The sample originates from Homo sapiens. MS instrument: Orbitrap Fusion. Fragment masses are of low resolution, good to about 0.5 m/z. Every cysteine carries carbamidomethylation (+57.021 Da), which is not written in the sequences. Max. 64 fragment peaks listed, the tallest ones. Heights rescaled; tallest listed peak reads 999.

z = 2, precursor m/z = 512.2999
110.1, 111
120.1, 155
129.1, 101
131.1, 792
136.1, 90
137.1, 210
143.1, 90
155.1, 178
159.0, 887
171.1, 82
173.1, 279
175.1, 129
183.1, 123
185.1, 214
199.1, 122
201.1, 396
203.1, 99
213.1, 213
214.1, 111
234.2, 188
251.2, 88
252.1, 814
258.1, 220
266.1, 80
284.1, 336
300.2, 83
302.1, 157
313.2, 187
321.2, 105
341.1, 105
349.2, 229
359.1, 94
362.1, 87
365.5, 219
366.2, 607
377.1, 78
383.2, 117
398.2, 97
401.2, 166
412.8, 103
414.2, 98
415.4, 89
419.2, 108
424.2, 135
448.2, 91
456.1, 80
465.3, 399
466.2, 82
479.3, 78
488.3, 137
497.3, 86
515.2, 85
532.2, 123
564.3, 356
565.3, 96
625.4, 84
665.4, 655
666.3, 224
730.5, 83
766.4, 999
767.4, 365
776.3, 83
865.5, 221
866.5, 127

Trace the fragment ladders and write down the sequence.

Since the precursor at m/z 512.2999 has charge 2+, its neutral mass is 1022.585 Da.

The y ions, taken from the C-terminus, build up from water plus a proton (19.018):
y(n) 155.1: +136.1 = an unassigned stretch
y(n) 252.1: +97.0 = P
y(n) 366.2: +114.1 = N
y(n) 465.3: +99.1 = V
y(n) 564.3: +99.0 = V
y(n) 665.4: +101.1 = T
y(n) 766.4: +101.0 = T
y(n) 865.5: +99.1 = V
From the last y ion to the intact peptide (MH+): 158.1 = a gap (could be A + S, or G + T, in either order)

b series, N-terminal residue first, counted from a proton (1.007):
b2 159.0: +158.0 = a gap (could be A + S, or G + T, in either order)
b3 258.1: +99.1 = V
b4 359.1: +101.0 = T

Partial sequence: [158.0]VTTVVNP[136.1].

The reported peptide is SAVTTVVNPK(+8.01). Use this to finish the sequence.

158.0 Da is SA, whose residues add up to 158.069.
136.1 Da is K(+8.01), whose residues add up to 136.109.
The whole peptide comes to 1022.585 Da, against 1022.585 measured.

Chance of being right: 0.99
Ions assigned: y1+ = 155.1, y2+ = 252.1, y3+ = 366.2, y4+ = 465.3, y5+ = 564.3, y6+ = 665.4, y7+ = 766.4, y8+ = 865.5, b2+ = 159.0, b3+ = 258.1, b4+ = 359.1, y1-H2O+ = 137.1, y2-H2O+ = 234.2, y3-NH3+ = 349.2, y4-NH3+ = 448.2, b4-H2O+ = 341.1, a2+ = 131.1, y4+ isotope = 466.2, y5+ isotope = 565.3, y6+ isotope = 666.3, y7+ isotope = 767.4, y8+ isotope = 866.5